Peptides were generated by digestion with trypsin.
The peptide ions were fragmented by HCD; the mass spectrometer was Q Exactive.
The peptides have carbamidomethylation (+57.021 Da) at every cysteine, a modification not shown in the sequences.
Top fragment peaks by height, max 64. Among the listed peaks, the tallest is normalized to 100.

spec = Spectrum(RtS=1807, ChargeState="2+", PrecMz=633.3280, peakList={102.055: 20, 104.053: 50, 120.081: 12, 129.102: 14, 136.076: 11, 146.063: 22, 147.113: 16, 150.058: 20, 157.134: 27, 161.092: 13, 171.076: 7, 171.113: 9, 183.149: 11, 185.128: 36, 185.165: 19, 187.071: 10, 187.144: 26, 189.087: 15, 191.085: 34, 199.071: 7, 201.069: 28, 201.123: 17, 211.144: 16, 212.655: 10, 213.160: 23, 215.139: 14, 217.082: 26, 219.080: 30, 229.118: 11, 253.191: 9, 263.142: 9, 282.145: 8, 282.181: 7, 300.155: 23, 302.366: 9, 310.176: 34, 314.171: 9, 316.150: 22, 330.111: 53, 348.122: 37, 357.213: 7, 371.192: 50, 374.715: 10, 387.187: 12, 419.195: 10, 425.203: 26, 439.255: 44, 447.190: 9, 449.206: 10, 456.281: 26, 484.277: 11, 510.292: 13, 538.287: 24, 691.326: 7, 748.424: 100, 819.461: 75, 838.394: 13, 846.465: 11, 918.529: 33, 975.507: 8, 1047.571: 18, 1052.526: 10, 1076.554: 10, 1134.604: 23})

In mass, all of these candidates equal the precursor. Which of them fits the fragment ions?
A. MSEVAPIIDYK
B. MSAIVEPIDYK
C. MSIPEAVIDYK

Which one? A, MSEVAPIIDYK. Series b and y, matched ions: 13 for A, 7 for B and 7 for C.

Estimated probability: 99%
Marked peaks:
- 748.42: y6
- 819.46: y7
- 330.11: b3-H2O
- 104.05: imm(M)
- 439.26: PIID internal
- 348.12: b3
- 310.18: y2
- 191.09: a2
- 918.53: y8
- 219.08: b2
- 201.07: b2-H2O
- 217.08: SE internal
- 425.20: y3
- 538.29: y4
- 1134.60: y10
- 300.16: EVA internal
- 316.15: SEV internal
- 102.06: imm(E)
- 1047.57: y9
- 201.12: EV-CO internal
- 211.14: PI internal
- 147.11: y1
- 189.09: SE-CO internal
- 129.10: y1-H2O
- 387.19: SEVA internal
- 229.12: EV internal
- 136.08: imm(Y)
- 183.15: PI-CO internal
- 419.20: a4
- 374.72: y6(2+)
- 447.19: b4
- 171.11: VA internal
- 282.15: EVA-H2O internal
- 199.07: SE-H2O internal
- 282.18: API internal